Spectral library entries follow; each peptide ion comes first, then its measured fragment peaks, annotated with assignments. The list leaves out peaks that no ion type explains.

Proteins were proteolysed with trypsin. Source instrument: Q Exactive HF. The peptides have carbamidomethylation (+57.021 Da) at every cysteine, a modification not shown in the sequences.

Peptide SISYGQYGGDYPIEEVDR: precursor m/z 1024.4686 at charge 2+
136.076 , 999 <imm(Y)>;
173.128 , 850 <a2>;
175.119 , 719 <y1>;
186.088 , 207 <int. GQ>;
201.123 , 567 <b2>;
223.108 , 881 <int. SY-CO>;
233.092 , 119 <int. SY-H2O>;
251.102 , 444 <int. SY>;
270.145 , 295 <b3-H2O>;
288.156 , 276 <b3>;
290.147 , 159 <y2>;
308.125 , 203 <int. SYG>;
349.151 , 199 <int. YGQ>;
389.215 , 212 <y3>;
433.207 , 149 <b4-H2O>;
518.257 , 419 <y4>;
647.295 , 196 <y5>;
857.441 , 600 <y7>;
1020.501 , 756 <y8>;
1249.568 , 598 <y11>;
1412.629 , 534 <y12>
Assignment confidence: 0.99